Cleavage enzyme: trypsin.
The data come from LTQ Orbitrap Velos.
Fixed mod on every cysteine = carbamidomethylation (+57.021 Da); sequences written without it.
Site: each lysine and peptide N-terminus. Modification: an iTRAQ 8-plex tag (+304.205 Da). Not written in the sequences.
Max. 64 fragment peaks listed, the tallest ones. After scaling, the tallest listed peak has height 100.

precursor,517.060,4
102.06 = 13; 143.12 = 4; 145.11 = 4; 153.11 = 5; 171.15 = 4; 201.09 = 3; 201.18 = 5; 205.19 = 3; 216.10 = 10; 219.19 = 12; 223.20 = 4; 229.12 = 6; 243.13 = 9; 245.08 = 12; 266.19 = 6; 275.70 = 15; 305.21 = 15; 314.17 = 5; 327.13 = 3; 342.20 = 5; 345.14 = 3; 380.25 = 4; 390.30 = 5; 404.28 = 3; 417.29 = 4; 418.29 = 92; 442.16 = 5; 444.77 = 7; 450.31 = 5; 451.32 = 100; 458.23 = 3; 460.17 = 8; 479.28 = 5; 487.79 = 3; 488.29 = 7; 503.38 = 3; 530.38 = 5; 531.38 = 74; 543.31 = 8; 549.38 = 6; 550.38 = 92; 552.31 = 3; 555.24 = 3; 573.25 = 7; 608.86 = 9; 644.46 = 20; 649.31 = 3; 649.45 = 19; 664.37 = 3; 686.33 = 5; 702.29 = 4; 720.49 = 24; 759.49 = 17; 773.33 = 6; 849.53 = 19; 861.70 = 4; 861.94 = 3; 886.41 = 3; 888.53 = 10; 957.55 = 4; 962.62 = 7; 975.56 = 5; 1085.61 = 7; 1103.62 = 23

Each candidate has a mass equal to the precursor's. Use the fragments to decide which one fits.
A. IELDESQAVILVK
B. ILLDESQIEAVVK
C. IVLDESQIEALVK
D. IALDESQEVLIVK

Candidate B, ILLDESQIEAVVK. Ion types: b and y; matched: 4 for A, 14 for B, 4 for C and 4 for D.

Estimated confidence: secure, 99%
Annotated peaks:
immonium E 102.06
internal-EA 201.09
internal-SQ 216.10
internal-LD 229.12
internal-IE 243.13
internal-DE 245.08
y2++ 275.70
whole tag 305.21
internal-IEA 314.17
internal-ESQ-H2O 327.13
internal-LLD 342.20
internal-ESQ 345.14
a1 390.30
b1 418.29
y1 451.32
internal-ESQI 458.23
internal-DESQ 460.17
a2 503.38
b2 531.38
y2 550.38
b3 644.46
y3 649.45
y4 720.49
b4 759.49
y5 849.53
b5 888.53
b6-H2O 957.55
y6 962.62
b6 975.56
b7-H2O 1085.61
b7 1103.62